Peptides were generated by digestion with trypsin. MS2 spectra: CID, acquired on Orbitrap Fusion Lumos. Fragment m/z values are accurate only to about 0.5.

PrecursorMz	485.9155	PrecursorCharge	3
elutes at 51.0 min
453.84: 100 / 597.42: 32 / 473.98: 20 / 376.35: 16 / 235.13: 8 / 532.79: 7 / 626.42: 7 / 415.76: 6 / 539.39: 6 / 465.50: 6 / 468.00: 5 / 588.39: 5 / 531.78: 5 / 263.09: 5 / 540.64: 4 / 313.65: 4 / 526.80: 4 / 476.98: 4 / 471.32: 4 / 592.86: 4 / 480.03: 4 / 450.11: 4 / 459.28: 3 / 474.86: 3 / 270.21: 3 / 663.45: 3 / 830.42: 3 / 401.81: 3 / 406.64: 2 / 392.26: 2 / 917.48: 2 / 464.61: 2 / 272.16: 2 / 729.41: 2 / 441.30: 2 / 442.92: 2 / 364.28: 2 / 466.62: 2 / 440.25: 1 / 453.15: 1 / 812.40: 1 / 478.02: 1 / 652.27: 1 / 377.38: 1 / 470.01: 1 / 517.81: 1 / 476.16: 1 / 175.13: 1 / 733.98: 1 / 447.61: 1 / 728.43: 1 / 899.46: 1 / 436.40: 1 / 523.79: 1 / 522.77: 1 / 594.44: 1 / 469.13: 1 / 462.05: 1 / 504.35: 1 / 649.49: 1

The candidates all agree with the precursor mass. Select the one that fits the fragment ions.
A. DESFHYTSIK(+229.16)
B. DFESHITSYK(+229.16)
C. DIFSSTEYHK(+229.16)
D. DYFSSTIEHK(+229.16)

Candidate B.

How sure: high, 99%
Fragment matches:
376.35: y1
539.39: y2
270.21: y2^2
626.42: y3
597.42: y8^2
263.09: b2
392.26: b3
830.42: b7
415.76: b7^2
917.48: b8
459.28: b8^2
235.13: a2
377.38: y1 iso1